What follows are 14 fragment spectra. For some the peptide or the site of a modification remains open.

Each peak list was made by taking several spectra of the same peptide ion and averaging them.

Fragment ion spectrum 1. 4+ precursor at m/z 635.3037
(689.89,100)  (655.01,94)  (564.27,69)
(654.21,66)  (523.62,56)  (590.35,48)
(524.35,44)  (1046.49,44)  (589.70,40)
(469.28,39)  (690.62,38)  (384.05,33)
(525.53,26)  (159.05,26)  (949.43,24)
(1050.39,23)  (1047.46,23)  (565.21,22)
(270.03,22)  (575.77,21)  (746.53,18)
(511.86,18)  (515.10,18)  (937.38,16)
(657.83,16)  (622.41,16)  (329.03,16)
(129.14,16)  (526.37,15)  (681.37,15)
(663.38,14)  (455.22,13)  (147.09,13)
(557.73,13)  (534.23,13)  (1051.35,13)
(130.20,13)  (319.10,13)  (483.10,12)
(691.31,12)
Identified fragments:
147.09 → y1
564.27 → y5
663.38 → y6
524.35 → y10 2+
937.38 → b8
469.28 → b8 2+
1050.39 → b9
589.70 → b10 2+
654.21 → b11 2+
689.89 → b12 2+
746.53 → b13 2+
129.14 → y1-H2O
159.05 → a2
565.21 → y5 isotope
1051.35 → b9 isotope
Proposed peptide: SVEM[Oxidation]HHEALQEALPGDN[Deamidated]VGFNVK
Match probability: 50%
Other candidates: SVEM[Oxidation]HHEALQ[Deamidated]EALPGDNVGFNVK, probability 35%; anything else, probability 15%
Same sequence; the site is what is uncertain.

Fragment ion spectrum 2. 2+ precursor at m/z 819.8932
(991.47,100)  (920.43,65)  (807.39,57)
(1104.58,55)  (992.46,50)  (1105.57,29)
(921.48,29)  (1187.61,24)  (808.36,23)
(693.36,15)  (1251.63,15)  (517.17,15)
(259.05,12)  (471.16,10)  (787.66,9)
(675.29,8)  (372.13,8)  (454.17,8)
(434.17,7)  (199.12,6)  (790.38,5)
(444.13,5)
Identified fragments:
693.36 → y5
807.39 → y6
920.43 → y7
991.47 → y8
1104.58 → y9
1251.63 → y10
434.17 → y3-NH3
675.29 → y5-H2O
790.38 → y6-NH3
517.17 → b5-H2O
808.36 → y6 isotope
921.48 → y7 isotope
992.46 → y8 isotope
1105.57 → y9 isotope
Proposed peptide: SN[Deamidated]GQM[Oxidation]LAINEIFER
Match probability: 75%
Other candidates: SNGQ[Deamidated]M[Oxidation]LAINEIFER, probability 10%
Same sequence; the site is what is uncertain.

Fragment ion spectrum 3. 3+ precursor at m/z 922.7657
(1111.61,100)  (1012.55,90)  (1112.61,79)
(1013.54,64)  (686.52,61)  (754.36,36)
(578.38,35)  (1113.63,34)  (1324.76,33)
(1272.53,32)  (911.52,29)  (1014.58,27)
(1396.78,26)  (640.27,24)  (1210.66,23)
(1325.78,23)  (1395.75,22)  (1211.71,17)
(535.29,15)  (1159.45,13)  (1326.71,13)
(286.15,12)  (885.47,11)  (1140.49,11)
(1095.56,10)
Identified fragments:
578.38 → y5
911.52 → y8
1012.55 → y9
1111.61 → y10
1210.66 → y11
1324.76 → y12
1395.75 → y13
1272.53 → b20
686.52 → b21 2+
640.27 → b11-H2O
754.36 → b13-H2O
535.29 → b18-H2O 2+
1159.45 → b30-H2O 2+
1140.49 → y26 2+ or b19-H2O
1013.54 → y9 isotope
1112.61 → y10 isotope
1211.71 → y11 isotope
1325.78 → y12 isotope
Proposed peptide: SGGGGGGGGGGGGGGSGGANVANVVTDAFFNGIK
Match probability: 90%
Mods: none | Intensity explained: 84%

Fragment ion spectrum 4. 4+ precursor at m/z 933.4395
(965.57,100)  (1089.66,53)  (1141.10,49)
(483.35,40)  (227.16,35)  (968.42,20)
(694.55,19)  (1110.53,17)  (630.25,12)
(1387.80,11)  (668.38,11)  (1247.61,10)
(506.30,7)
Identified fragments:
668.38 → y6
965.57 → y9
483.35 → y9 2+
968.42 → b18 2+
1089.66 → b20 2+
Proposed peptide: RPEEIGAGDQ[Deamidated]GHM[Oxidation]FGYATDETPELM[Oxidation]PLSHVLATK
Match probability: 60%
Other candidates: anything else, probability 40%

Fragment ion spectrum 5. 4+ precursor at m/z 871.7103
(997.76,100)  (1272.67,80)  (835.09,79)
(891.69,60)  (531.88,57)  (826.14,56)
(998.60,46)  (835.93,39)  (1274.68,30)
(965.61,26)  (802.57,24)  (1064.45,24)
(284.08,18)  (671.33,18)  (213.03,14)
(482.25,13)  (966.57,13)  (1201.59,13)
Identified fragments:
802.57 → y7
965.61 → y8
531.88 → y9 2+
1272.67 → y11
1064.45 → b10
835.09 → b16 2+
891.69 → b17 2+
671.33 → b19 3+
1201.59 → y22-H2O 2+
826.14 → b16-H2O 2+
997.76 → b19-H2O 2+
966.57 → y8 isotope
Proposed peptide: RQPVGPKPGFM[Oxidation]VEGATLETVTPIPYDVVNDLK
Match probability: 90%
Mods: oxidation on M11 | Intensity explained: 77%

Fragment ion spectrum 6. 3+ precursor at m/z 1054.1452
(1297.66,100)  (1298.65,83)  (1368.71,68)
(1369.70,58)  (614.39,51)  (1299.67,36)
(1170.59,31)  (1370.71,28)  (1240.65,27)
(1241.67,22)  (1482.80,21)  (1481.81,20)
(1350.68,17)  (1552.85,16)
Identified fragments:
1240.65 → y11
1297.66 → y12
1368.71 → y13
1481.81 → y14
1552.85 → y15
614.39 → b5
1241.67 → y11 isotope
1298.65 → y12 isotope
1369.70 → y13 isotope
1482.80 → y14 isotope
Proposed peptide: RGDWVYENNGGTC[Carbamidomethyl]VAIAGADYC[Carbamidomethyl]VVAADTR
Match probability: 60%
Other candidates: anything else, probability 40%

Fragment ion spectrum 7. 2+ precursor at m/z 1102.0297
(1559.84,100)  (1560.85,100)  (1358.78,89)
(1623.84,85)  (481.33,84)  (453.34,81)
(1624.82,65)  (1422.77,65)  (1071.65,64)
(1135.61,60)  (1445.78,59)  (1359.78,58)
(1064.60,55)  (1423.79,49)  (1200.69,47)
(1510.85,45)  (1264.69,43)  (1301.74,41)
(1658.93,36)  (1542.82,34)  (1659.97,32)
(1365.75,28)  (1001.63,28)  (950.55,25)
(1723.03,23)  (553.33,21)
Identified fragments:
950.55 → y8
1064.60 → y9
1135.61 → y10
1264.69 → y11
1365.75 → y12
1422.77 → y13
1623.84 → y15
1723.03 → y16
481.33 → b4
453.34 → a4
1423.79 → y13 isotope
1624.82 → y15 isotope
Proposed peptide: VAYFVNSGTEANELAM[Oxidation]LMAR
Match probability: 55%
Other candidates: VAYFVNSGTEANELAMLM[Oxidation]AR, probability 30%
Same sequence; the site is what is uncertain.

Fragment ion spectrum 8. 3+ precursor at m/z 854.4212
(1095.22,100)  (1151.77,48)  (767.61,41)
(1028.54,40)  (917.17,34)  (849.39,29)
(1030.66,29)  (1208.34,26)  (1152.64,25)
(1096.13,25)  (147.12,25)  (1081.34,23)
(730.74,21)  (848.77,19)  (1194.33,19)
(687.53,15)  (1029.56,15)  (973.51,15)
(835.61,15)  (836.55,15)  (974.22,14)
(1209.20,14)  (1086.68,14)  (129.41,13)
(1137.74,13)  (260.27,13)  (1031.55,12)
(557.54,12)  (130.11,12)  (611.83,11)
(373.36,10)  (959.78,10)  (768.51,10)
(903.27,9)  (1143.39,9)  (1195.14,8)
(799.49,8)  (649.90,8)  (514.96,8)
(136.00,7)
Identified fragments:
147.12 → y1
260.27 → y2
373.36 → y3
767.61 → y13 2+
799.49 → b6
1028.54 → b9
514.96 → b9 2+
835.61 → b15 2+
557.54 → b15 3+
917.17 → b16 2+
611.83 → b16 3+
973.51 → b17 2+
1030.66 → b18 2+
687.53 → b18 3+
1095.22 → b19 2+
1151.77 → b20 2+
1208.34 → b21 2+
130.11 → y1-NH3
1081.34 → b10-H2O
848.77 → parent-H2O 3+
136.00 → imm. Y
1029.56 → b9 isotope
Proposed peptide: RNHYVEGGDAGNRENYINELIK
Match probability: 90%
Mods: none | Intensity explained: 66%

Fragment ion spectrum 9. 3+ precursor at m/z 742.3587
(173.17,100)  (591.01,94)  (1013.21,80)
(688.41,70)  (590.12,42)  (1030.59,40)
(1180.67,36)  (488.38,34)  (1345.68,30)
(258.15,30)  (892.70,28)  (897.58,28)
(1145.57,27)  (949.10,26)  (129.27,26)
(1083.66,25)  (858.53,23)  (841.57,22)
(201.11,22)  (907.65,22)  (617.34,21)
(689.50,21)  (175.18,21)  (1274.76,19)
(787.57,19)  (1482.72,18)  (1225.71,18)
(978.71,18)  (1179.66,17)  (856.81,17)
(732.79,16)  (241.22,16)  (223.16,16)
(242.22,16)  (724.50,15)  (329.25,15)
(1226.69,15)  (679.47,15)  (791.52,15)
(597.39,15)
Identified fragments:
175.18 → y1
488.38 → y4
617.34 → y5
688.41 → y6
787.57 → y7
858.53 → y8
1030.59 → y10
1145.57 → y11
1274.76 → y12
1345.68 → y13
1482.72 → y14
791.52 → y15 2+
856.81 → y16 2+
892.70 → y17 2+
949.10 → y18 2+
1013.21 → y20 2+
201.11 → b2
258.15 → b3
329.25 → b4
841.57 → y8-NH3
241.22 → b3-NH3
173.17 → a2
689.50 → y6 isotope
Proposed peptide: SLGALAMVHAEN[Deamidated]GDAVAEGQQR
Match probability: 99%
Mods: deamidation on N12 | Intensity explained: 62%

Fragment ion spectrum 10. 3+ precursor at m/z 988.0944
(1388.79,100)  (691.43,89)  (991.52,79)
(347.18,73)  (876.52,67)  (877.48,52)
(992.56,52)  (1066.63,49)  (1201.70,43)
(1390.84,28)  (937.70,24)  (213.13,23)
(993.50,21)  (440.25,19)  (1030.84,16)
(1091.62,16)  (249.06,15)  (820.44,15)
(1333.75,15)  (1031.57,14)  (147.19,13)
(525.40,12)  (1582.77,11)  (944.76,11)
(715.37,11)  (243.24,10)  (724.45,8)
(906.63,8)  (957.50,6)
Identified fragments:
147.19 → y1
691.43 → y6
876.52 → y8
991.52 → y9
1333.75 → y12
1030.84 → y18 2+
1066.63 → y19 2+
1201.70 → y22 2+
347.18 → b3
715.37 → b7-NH3
992.56 → y9 isotope
Proposed peptide: SC[Carbamidomethyl]VVDGNVASVMC[Carbamidomethyl]SYN[Deamidated]QVN[Deamidated]GKPTC[Carbamidomethyl]ADK
Match probability: 55%
Other candidates: SC[Carbamidomethyl]VVDGNVASVMC[Carbamidomethyl]SYNQ[Deamidated]VN[Deamidated]GKPTC[Carbamidomethyl]ADK, probability 35%
Same sequence; the site is what is uncertain.

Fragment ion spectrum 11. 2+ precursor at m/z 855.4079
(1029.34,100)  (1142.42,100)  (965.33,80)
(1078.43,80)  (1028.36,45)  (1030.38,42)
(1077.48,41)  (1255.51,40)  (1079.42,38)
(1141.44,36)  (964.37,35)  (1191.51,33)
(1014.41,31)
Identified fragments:
1029.34 → y9
1142.42 → y10
1255.51 → y11
1030.38 → y9 isotope
Proposed peptide: VLNQLLTEM[Oxidation]DGM[Oxidation]N[Deamidated]AK
Match probability: 50%
Other candidates: VLN[Deamidated]QLLTEM[Oxidation]DGM[Oxidation]NAK, probability 5%; anything else, probability 45%
Same sequence; the site is what is uncertain.

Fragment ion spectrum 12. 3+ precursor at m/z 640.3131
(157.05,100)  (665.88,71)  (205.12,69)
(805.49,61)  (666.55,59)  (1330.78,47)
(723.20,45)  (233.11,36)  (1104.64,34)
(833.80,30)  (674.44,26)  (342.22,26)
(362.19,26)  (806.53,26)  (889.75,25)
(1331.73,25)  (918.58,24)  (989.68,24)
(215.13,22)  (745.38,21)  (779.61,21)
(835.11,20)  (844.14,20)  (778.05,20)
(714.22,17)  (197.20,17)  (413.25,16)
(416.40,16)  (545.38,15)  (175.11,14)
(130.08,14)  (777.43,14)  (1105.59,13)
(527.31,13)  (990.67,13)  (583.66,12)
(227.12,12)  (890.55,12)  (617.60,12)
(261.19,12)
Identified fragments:
416.40 → y3
545.38 → y4
674.44 → y5
805.49 → y6
918.58 → y7
989.68 → y8
1104.64 → y9
617.60 → y10 2+
1330.78 → y11
665.88 → y11 2+
723.20 → y12 2+
779.61 → y13 2+
844.14 → y14 2+
233.11 → b2
362.19 → b3
130.08 → y1-NH3
527.31 → y4-H2O
835.11 → y14-H2O 2+
215.13 → b2-H2O
205.12 → a2
806.53 → y6 isotope
990.67 → y8 isotope
1105.59 → y9 isotope
1331.73 → y11 isotope
Proposed peptide: TMEINPEN[Deamidated]AIMEELRK
Match probability: 99%
Mods: deamidation on N8 | Intensity explained: 63%

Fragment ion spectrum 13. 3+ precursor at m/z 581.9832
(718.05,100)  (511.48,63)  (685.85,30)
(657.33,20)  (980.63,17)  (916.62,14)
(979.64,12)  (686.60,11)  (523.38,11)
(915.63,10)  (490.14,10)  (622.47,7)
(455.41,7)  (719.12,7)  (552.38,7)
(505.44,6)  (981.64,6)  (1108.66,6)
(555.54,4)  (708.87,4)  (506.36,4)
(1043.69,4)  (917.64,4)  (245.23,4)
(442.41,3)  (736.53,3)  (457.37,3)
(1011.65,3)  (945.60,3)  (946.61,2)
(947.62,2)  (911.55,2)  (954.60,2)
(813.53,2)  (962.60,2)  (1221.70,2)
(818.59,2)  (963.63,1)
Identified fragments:
736.53 → y6
442.41 → y7 2+
980.63 → y8
1108.66 → y9
511.48 → y14 3+
552.38 → b11-H2O 2+
718.05 → y13 2+ or b14 2+
981.64 → y8 isotope
Proposed peptide: VIPGPGDKPM[Oxidation]IVVN[Deamidated]YK
Match probability: 90%
Mods: oxidation on M10 and deamidation on N14 | Intensity explained: 51%

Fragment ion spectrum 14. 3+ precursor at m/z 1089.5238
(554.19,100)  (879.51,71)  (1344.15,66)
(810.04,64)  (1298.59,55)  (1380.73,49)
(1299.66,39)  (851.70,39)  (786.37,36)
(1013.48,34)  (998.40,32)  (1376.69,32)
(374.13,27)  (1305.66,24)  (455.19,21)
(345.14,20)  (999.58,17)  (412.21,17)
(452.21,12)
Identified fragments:
345.14 → y3
786.37 → y8
1380.73 → y14
810.04 → y16 2+
374.13 → b3
998.40 → b9
554.19 → a5
999.58 → b9 isotope
Proposed peptide: VNC[Carbamidomethyl]AHPGYVSTDM[Oxidation]TVHTGPLTPEQGAANVVK
Match probability: 60%
Other candidates: anything else, probability 40%

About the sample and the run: The origin of the sample is Zea mays. Note that fragmentation was by HCD. Fragment tolerance: 0.5 m/z.